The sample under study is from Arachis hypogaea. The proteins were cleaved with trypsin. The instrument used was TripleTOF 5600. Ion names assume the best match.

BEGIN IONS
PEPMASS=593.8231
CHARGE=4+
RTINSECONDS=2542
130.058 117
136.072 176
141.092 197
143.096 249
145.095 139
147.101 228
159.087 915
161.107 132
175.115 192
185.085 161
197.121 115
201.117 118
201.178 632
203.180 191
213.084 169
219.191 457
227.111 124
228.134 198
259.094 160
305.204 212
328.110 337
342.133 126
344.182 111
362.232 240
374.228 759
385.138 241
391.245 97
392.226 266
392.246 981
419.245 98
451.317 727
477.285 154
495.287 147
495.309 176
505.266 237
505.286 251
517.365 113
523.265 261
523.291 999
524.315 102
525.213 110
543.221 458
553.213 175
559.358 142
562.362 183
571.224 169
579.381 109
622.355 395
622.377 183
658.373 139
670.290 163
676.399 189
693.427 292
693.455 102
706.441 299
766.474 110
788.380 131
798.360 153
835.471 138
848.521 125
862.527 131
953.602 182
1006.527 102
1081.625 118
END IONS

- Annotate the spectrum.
  451.317 y(1) | 579.381 y(2) | 693.427 y(3) | 477.285 y(5)^2+ | 1081.625 y(6) | 392.246 b(1) | 523.291 b(2) | 622.355 b(3) | 676.399 y(3)-17 | 505.266 b(2)-18 | 495.287 a(2) | 385.138 internal PDDG | 670.290 internal PDDGWV

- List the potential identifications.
  (+304.21)-SMVPDDGWVQFLNQK(+304.21)
Reliability: confident

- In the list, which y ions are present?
  y1, y2, y3, y5 and y6.